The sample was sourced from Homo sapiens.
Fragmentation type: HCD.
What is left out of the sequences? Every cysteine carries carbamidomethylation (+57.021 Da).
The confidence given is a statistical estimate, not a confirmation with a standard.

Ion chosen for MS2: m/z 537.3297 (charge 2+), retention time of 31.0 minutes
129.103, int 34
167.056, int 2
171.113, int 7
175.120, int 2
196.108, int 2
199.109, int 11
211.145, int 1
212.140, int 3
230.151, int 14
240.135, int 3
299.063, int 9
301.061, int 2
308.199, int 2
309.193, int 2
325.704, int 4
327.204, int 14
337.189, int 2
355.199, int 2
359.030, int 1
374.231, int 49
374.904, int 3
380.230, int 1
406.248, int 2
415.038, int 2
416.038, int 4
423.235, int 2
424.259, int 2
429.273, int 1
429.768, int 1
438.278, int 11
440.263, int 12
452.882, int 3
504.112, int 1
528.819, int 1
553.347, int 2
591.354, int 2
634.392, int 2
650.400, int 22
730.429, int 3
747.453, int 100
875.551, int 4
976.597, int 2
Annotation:
175.120 y1 +R
440.263 y4 +PPA
553.347 y5 +L
650.400 y6 +P
325.704 y6++
747.453 y7 +P
374.231 y7++
875.551 y8 +K
438.278 y8++
976.597 y9 +T
199.109 b2 +PT
327.204 b3 +K
424.259 b4 +P
634.392 b6 +PL
423.235 y4-NH3
730.429 y7-NH3
429.768 y8-NH3++
309.193 b3-H2O
406.248 b4-H2O
171.113 a2
528.819 precursor-NH3++
211.145 internal-PL
212.140 internal-TK-H2O
230.151 internal-TK
308.199 internal-PPL
Possible identities:
* PTKPPLPPAR (0.99)
Modifications: none
Error: +5.1 ppm
Bond coverage: 7 of 9
Source protein: Endoplasmic reticulum mannosyl-oligosaccharide 1,2-alpha-mannosidase (MAN1B1, Q9UKM7)
Protein positions: 229-238
Taxon: Homo sapiens